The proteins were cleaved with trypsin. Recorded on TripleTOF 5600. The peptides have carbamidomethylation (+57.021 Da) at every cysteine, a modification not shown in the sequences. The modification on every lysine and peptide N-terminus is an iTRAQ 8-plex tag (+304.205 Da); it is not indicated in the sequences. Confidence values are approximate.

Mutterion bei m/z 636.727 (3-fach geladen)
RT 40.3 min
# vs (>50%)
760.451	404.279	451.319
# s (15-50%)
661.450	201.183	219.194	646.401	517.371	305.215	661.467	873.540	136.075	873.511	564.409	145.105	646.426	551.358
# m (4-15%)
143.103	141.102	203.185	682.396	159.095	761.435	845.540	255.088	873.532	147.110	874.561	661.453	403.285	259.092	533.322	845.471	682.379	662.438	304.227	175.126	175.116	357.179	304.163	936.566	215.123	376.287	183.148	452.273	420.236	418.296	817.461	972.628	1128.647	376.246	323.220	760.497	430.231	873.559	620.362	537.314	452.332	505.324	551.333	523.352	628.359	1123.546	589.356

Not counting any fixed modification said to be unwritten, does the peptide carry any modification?
No, none to report.

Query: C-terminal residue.
Residue: lysine (K).

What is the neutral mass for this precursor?
1907.159 Da; that is (m/z − 1.00728) times 3.

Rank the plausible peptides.
VLENLVSSTPLK
Estimated confidence: 0.99

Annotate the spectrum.
451.319 y1; 564.409 y2; 661.453 y3; 936.566 y6; 404.279 b1; 517.371 b2; 646.401 b3; 760.451 b4; 873.532 b5; 1128.647 b8-18; 376.287 a1; 845.540 a5; 357.179 int. LEN; 305.215 cleaved tag

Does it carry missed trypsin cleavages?
No missed sites.

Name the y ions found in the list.
y1, y2, y3 and y6.